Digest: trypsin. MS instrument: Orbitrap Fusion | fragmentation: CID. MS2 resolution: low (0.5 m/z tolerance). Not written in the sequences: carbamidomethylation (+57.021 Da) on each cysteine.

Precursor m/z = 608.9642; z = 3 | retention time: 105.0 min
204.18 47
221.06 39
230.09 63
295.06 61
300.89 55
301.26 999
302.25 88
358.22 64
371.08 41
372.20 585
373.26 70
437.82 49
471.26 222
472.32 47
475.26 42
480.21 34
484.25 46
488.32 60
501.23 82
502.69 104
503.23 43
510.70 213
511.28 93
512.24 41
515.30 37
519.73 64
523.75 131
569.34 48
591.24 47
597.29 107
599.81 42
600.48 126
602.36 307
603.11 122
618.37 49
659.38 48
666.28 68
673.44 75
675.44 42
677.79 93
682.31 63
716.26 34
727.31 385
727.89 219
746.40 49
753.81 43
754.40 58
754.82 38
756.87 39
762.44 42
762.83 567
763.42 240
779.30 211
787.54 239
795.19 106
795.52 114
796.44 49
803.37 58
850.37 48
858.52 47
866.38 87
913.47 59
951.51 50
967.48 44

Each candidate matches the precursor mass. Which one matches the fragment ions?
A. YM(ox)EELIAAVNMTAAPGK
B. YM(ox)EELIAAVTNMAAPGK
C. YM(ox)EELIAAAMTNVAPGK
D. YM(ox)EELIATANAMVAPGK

Option D. Ion matches (b and y): 10 for A, 9 for B, 10 for C and 15 for D.

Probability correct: 85%
Runners-up: YMEELIATANAM(ox)VAPGK, probability 10%
Peak labels (first sequence): y2 = 204.18; y3 = 301.26; y4 = 372.20; y4 isotope = 373.26; y5 = 471.26; y5 isotope = 472.32; b8++ = 484.25; b9-H2O++ = 510.70; b9++ = 519.73; b4 = 569.34; y6 = 602.36; precursor-H2O+++ = 603.11; y7 = 673.44; b12++ = 677.79; b5 = 682.31; b13++ = 727.31; b14++ = 762.83; y8 = 787.54; b6 = 795.52; b6 isotope = 796.44; y9 = 858.52; b7 = 866.38; b8 = 967.48